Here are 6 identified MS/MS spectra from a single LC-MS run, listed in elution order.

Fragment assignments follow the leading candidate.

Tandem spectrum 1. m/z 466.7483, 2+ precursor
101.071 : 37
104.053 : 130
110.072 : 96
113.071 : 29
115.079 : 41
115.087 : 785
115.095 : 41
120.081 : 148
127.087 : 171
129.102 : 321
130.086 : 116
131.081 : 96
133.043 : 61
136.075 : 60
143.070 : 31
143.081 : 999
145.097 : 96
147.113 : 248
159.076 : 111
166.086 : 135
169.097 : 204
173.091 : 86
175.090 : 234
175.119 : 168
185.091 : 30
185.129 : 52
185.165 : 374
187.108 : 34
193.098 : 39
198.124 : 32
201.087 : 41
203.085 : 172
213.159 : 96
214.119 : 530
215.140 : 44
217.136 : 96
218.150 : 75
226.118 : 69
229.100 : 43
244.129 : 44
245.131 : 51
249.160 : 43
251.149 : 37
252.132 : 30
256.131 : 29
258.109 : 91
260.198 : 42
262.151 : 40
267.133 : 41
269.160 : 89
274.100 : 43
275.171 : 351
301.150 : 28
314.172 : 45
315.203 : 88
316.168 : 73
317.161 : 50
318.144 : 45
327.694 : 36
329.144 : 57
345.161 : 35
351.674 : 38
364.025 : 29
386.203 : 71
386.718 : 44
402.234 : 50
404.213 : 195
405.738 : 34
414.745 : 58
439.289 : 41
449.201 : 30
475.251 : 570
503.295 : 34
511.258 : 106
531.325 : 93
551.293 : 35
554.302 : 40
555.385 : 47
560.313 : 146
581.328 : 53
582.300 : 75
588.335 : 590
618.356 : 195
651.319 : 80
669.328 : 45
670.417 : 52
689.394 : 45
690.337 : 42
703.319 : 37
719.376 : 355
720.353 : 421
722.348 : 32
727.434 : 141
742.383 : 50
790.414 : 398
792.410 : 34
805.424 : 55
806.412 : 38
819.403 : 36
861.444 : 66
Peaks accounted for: y1 +K = 147.113, y2 +A = 218.150, y3 +G = 275.171, y4 +E = 404.213, y5 +A = 475.251, y6 +I = 588.335, y7 +M = 719.376, y8 +A = 790.414, y9 +A = 861.444, b2 +AA = 143.081, b3 +A = 214.119, b4 +M = 345.161, y1-H2O = 129.102, y1-NH3 = 130.086, y4-H2O = 386.203, a2 = 115.087, a4 = 317.161, AE-CO internal = 173.091, AM-CO internal = 175.090, IA internal = 185.129, AE internal = 201.087, AM internal = 203.085, MI-CO internal = 217.136, MI internal = 245.131, AEG internal = 258.109, IAE internal = 314.172, AMI internal = 316.168, AEGA internal = 329.144, Imm-M = 104.053
Potential peptides:
#1 AAAMIAEGAK: 99%
Calculated monoisotopic mass: 931.4797 Da
Taxon: Chlamydomonas reinhardtii
Order taken from the database: none

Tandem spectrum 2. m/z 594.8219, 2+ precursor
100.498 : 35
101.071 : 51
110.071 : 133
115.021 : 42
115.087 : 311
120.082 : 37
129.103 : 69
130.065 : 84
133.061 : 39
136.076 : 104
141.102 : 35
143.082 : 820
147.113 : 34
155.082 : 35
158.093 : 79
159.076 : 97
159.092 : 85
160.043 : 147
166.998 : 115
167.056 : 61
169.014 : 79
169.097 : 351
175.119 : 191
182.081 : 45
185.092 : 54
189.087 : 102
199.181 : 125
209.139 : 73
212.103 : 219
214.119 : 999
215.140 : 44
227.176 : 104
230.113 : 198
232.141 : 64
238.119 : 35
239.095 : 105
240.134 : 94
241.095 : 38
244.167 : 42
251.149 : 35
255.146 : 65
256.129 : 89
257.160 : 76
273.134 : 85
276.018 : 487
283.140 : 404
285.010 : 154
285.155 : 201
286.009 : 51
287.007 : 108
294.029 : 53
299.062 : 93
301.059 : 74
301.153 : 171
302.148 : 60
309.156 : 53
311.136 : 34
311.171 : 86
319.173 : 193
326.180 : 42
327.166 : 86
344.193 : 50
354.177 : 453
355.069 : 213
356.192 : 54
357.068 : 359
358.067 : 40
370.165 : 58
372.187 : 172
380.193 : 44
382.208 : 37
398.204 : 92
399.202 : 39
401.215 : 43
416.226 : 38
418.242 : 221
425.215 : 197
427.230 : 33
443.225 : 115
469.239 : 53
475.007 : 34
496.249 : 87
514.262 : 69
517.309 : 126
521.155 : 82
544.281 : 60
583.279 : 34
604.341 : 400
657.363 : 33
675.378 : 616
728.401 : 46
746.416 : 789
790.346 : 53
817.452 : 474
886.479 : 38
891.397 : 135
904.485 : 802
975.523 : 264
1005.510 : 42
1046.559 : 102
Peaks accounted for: y1 +R = 175.119, y2 +G = 232.141, y3 +S = 319.173, y4 +V = 418.242, y5 +V = 517.309, y6 +S = 604.341, y7 +A = 675.378, y8 +A = 746.416, y9 +A = 817.452, y10 +S = 904.485, y11 +A = 975.523, y12 +A = 1046.559, b2 +AA = 143.082, b3 +A = 214.119, b4 +A = 285.155, b5 +S = 372.187, b6 +A = 443.225, b7 +A = 514.262, y1-NH3 = 158.093, y3-NH3 = 302.148, y4-NH3 = 401.215, y7-H2O = 657.363, y8-H2O = 728.401, y10-H2O = 886.479, b5-H2O = 354.177, b6-H2O = 425.215, b7-H2O = 496.249, a2 = 115.087, a4 = 257.160, a5 = 344.193, AS internal = 159.076, AAS-H2O internal = 212.103, AAS internal = 230.113, AAAS internal = 301.153
Potential peptides:
#1 AAAASAAASVVSGR: 99%
Calculated monoisotopic mass: 1187.6258 Da
Taxon: Chlamydomonas reinhardtii
Order taken from the database: none

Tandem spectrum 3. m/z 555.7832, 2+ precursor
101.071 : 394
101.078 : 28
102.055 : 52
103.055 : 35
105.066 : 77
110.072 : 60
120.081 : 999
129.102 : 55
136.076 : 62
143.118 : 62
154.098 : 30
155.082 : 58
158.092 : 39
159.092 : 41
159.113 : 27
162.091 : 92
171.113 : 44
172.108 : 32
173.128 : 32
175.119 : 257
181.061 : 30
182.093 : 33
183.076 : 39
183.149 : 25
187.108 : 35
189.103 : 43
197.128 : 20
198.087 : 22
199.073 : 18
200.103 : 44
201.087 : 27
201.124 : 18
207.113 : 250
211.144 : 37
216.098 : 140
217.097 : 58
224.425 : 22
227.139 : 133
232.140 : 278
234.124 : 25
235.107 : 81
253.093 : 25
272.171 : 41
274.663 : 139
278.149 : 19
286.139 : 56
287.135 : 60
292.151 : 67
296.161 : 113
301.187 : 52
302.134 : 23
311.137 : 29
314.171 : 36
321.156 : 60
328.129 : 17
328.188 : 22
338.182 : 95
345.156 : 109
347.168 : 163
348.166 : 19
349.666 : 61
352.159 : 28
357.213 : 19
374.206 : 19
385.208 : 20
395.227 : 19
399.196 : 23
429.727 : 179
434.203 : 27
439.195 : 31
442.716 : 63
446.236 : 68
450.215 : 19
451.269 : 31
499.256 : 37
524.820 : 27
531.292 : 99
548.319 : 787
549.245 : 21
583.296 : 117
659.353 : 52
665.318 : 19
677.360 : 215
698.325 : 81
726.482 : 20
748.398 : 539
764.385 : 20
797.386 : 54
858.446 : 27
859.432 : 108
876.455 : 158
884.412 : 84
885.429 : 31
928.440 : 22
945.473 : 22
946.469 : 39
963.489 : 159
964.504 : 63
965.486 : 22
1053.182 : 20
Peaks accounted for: y1 +R = 175.119, y2 +Y = 338.182, y3 +L = 451.269, y4 +P = 548.319, y4^2 = 274.663, y5 +E = 677.360, y6 +A = 748.398, y7 +Q = 876.455, y8 +S = 963.489, b2 +FS = 235.107, b4 +QA = 434.203, y1-NH3 = 158.092, y2-NH3 = 321.156, y4-NH3 = 531.292, y5-H2O = 659.353, y7-H2O = 858.446, y7-NH3 = 859.432, y7-H2O^2 = 429.727, y8-H2O = 945.473, y8-NH3 = 946.469, b2-H2O = 217.097, b3-H2O = 345.156, a2 = 207.113, QA-CO internal = 172.108, AE-H2O internal = 183.076, PL-CO internal = 183.149, SQ-H2O internal = 198.087, QA internal = 200.103, AE internal = 201.087, PL internal = 211.144, SQ internal = 216.098, SQA internal = 287.135, PLY internal = 374.206, Imm-Q = 101.071, Imm-E = 102.055, Imm-F = 120.081, Imm-Y = 136.076
Potential peptides:
#1 FSQAEPLYR: 99%
Calculated monoisotopic mass: 1109.5506 Da
Taxon: Chlamydomonas reinhardtii
Order taken from the database: none

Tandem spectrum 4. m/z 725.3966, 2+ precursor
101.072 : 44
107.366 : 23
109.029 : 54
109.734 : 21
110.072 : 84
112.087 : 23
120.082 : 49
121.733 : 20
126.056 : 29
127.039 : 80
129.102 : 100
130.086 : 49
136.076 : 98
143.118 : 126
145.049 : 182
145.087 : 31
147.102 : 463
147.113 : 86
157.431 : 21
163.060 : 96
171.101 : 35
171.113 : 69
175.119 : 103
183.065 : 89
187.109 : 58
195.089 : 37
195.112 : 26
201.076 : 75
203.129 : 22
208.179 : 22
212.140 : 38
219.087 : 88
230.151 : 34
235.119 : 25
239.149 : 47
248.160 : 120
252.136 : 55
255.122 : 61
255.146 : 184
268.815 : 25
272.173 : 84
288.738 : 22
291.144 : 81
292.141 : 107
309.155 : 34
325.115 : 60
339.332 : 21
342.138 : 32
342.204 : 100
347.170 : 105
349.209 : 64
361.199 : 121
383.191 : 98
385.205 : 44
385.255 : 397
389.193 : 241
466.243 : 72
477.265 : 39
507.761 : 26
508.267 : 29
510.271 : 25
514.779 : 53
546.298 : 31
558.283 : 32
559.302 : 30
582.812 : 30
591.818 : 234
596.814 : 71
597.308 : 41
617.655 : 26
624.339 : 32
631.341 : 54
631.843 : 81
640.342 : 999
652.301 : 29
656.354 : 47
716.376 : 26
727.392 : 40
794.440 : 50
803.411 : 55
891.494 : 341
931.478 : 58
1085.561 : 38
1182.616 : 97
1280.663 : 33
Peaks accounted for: y1 +K = 147.113, y2 +T = 248.160, y3 +T = 349.209, y4 +Q = 477.265, y5 +F = 624.339, y7 +GL = 794.440, y8 +P = 891.494, y9^2 +H = 514.779, y10 +G = 1085.561, y11 +P = 1182.616, y11^2 = 591.818, y12^2 +P = 640.342, b2 +AV = 171.113, b6 = 559.302, b7 +P = 656.354, y1-H2O = 129.102, y1-NH3 = 130.086, y2-H2O = 230.151, y11-H2O^2 = 582.812, y12-H2O^2 = 631.341, a2 = 143.118, PPG internal = 252.136, PGH internal = 292.141, PPGH internal = 389.193, Imm-Q = 101.072, Imm-H = 110.072, Imm-F = 120.082, y12-H2O^2 isotope = 631.843
Potential peptides:
#1 AVPPGHPGLFQTTK: 99%
Calculated monoisotopic mass: 1448.7776 Da
Taxon: Chlamydomonas reinhardtii
Order taken from the database: A1-V2, G8-L9

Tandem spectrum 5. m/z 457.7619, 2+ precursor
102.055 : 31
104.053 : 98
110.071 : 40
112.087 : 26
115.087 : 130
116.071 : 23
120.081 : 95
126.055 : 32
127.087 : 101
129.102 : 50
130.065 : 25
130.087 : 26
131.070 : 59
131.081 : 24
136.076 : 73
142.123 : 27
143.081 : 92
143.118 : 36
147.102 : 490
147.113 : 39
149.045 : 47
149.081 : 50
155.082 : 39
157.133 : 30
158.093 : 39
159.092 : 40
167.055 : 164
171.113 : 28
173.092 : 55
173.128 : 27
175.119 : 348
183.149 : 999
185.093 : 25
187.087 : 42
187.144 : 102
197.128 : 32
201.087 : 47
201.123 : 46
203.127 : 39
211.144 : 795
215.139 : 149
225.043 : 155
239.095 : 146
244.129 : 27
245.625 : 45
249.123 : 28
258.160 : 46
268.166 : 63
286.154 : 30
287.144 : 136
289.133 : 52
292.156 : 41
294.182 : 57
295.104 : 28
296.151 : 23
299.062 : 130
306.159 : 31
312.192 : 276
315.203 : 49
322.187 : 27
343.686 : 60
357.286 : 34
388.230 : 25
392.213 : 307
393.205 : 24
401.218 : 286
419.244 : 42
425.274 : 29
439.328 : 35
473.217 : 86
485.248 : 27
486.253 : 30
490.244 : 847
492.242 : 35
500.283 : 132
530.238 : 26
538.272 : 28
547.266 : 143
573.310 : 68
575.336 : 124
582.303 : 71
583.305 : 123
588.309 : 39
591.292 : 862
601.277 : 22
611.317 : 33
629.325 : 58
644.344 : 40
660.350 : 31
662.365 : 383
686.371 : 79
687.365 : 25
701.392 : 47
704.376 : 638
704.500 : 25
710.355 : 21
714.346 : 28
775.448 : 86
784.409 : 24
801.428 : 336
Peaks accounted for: y1 +R = 175.119, y2 +M = 306.159, y4 +PS = 490.244, y4^2 = 245.625, y5 +T = 591.292, y5^2 = 296.151, y6 +L = 704.376, y7 +P = 801.428, y7^2 = 401.218, b2 +IP = 211.144, b4 +LT = 425.274, y1-NH3 = 158.093, y2-NH3 = 289.133, y4-NH3 = 473.217, y5-H2O^2 = 287.144, y6-H2O = 686.371, y6-H2O^2 = 343.686, y7-NH3 = 784.409, y7-H2O^2 = 392.213, a2 = 183.149, PS internal = 185.093, LT-CO internal = 187.144, LT-H2O internal = 197.128, LT internal = 215.139, PLT-H2O internal = 294.182, PLT internal = 312.192, Imm-M = 104.053, Imm-R-NH3 = 112.087
Potential peptides:
#1 IPLTPSMR: 99%
Calculated monoisotopic mass: 913.5055 Da
Order taken from the database: P5-S6

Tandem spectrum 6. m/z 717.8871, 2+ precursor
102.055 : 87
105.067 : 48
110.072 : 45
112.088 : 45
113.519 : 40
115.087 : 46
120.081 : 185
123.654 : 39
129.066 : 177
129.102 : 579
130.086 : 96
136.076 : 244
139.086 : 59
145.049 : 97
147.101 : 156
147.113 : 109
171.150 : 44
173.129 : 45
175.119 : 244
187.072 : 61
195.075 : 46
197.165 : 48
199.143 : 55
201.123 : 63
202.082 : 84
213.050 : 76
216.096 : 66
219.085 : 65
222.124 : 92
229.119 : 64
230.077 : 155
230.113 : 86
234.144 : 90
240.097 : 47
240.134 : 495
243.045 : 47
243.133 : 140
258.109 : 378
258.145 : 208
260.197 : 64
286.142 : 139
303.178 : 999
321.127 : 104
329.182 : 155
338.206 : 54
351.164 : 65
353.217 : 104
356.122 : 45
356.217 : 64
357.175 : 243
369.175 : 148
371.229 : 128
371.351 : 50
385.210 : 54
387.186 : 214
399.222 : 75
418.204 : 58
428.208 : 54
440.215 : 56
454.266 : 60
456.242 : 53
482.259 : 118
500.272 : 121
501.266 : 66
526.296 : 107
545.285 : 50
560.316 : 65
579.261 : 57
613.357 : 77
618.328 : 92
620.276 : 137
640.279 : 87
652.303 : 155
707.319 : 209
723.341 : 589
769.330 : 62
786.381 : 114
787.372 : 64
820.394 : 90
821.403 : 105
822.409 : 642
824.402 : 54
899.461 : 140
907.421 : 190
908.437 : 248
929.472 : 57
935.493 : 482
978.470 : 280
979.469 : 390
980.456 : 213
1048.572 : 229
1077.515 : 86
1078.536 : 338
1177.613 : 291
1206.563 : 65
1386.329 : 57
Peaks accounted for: y1 +R = 175.119, y2 +Q = 303.178, y3 +D = 418.204, y5 +AY = 652.303, y6 +A = 723.341, y7 +V = 822.409, y8 +L = 935.493, y9 +L = 1048.572, y10 +E = 1177.613, b2 +EK = 258.145, b3 +E = 387.186, b4 +L = 500.272, b5 +L = 613.357, b2-H2O = 240.134, b3-H2O = 369.175, b4-H2O = 482.259, a1 = 102.055, ELL-H2O internal = 338.206, KEL-H2O internal = 353.217, ELL internal = 356.217, KEL internal = 371.229, Imm-R-NH3 = 112.088, Imm-Y = 136.076
Potential peptides:
#1 EKELLVAAYDQR: 99%
Calculated monoisotopic mass: 1433.7514 Da
Taxon: Chlamydomonas reinhardtii
Order taken from the database: E1-K2, A8-Y9
Probable co-eluting peptide: AGEVVASLSPC[Carbamidomethyl]TSR, charge 2, m/z 717.36; its peaks: b2 = 129.066, b3 = 258.109, b4 = 357.175, b5 = 456.242, y7 = 820.394, y9 = 978.470

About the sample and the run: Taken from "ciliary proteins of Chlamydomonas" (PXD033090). The biological material was derived from Chlamydomonas reinhardtii. The enzyme used for digestion was trypsin. Mass spectrometer Q Exactive HF, fragmentation HCD.